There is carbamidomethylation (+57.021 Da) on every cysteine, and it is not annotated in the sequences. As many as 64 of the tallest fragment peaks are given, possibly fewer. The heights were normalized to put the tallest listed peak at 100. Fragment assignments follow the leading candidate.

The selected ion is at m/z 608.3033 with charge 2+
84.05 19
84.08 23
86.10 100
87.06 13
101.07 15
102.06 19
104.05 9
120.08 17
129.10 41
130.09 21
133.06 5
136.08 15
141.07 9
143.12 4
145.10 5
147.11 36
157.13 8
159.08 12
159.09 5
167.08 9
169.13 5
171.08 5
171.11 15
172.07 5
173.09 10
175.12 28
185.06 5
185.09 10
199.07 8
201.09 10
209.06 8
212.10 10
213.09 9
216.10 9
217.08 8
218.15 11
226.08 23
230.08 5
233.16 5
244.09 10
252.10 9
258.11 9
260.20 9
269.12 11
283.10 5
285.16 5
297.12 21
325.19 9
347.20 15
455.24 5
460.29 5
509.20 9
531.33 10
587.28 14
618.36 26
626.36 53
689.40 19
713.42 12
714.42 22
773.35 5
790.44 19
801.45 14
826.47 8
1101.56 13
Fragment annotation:
ion	m/z
a1	84.05
L/I immonium	86.10
N immonium	87.06
Q immonium	101.07
E immonium	102.06
y1	175.12
b2-NH3	209.06
b2	226.08
a3	269.12
b3	297.12
y3	347.20
y4	460.29
b5-H2O	509.20
y5	531.33
y6	618.36
y7	689.40
y8	790.44
Likeliest peptide: [Gln->pyro-Glu]-QNAETASAIATR - 0.99
Modifications: cyclisation to pyroglutamate on the N-terminus; Precursor mass error: +2.4 ppm; Bond coverage: 9 of 11; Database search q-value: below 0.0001; Protein: Nuclear receptor coactivator 7 (NCOA7, A0ABI7XWM1); Position in protein: 26-37; Organism: Felis catus; Order taken from the database: Q1-N2, A10-T11

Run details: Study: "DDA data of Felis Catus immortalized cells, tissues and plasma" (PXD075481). The sample material stems from Felis catus. Resource study building a PeptideAtlas of the domestic cat proteome from immortalized feline cell lines, several tissues and serum using DDA proteomics. Tissues come from a single healthy cat, acquired as technical replicate runs; the aim is identification coverage, not comparison between groups. Experimental condition: material: brain tissue; health: healthy. Cleaved with trypsin. Which instrument and fragmentation? Q Exactive HF and HCD.